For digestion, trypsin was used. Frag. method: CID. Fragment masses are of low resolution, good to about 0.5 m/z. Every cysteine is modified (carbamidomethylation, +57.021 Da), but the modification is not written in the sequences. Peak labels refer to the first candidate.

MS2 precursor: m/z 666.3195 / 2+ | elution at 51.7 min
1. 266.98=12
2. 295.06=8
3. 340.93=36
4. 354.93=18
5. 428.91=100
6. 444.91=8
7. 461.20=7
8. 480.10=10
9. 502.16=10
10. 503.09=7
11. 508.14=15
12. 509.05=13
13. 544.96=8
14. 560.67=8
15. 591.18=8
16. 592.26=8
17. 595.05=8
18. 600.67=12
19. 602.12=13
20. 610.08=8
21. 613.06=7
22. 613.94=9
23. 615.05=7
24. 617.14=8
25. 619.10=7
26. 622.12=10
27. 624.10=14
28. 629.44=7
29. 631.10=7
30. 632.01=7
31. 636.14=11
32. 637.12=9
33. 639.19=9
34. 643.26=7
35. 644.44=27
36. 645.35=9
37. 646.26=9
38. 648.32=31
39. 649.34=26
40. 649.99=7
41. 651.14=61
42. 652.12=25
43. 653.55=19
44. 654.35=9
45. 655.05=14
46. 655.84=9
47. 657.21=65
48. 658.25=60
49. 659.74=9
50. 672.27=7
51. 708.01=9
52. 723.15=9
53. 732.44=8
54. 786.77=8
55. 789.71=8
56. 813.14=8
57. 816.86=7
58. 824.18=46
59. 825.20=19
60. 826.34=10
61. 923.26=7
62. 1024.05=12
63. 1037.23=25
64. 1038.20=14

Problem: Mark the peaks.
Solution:
y4 509.05
y5 624.10
y7 824.18
y8 923.26
y10 1037.23
y11++ 600.67
b2 295.06
b5 508.14
b6 595.05
b7 708.01
a2 266.98
a5 480.10
precursor-H2O++ 657.21
y7 iso1 825.20
y10 iso1 1038.20

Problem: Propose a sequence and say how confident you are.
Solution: MYGGVSLDSFQK
Confidence in the match: 0.99

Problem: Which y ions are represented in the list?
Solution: y4, y5, y7, y8, y10 and y11.

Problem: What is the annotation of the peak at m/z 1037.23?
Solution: The ion at m/z 1037.23 is y10, corresponding to the last 10 residues (GGVSLDSFQK), charge 1+.

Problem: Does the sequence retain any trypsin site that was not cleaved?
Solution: Count: 0.